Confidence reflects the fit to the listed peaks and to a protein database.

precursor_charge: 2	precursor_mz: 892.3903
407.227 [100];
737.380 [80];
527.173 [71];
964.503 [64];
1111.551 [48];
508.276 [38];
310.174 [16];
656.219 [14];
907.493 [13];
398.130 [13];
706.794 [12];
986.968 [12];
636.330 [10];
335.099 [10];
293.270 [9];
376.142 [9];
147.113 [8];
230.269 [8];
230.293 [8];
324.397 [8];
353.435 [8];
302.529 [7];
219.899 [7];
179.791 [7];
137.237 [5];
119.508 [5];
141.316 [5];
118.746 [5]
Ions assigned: y1+ = 147.113, y2+ = 310.174, y3+ = 407.227, y4+ = 508.276, y5+ = 636.330, y6+ = 737.380, y8+ = 907.493, y9+ = 964.503, y10+ = 1111.551, b4-NH3+ = 398.130, b5-NH3+ = 527.173, b6-NH3+ = 656.219
Potential peptides:
- QDGNEEM(ox)GGITQTPYK [99%]
Formula: C73H114N20O30S
Calculated mass: 1782.7730 Da
Mass error: -3.9 ppm
Source protein: T-cell surface glycoprotein CD3 epsilon chain (CD3E, P07766)
Protein's organism: Homo sapiens
Precursor neutral mass: 1782.766 Da
Residues whose order the peaks leave open: Q1-E6, G9-I10

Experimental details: Sample source (organism): Homo sapiens. Fragmentation was carried out by HCD.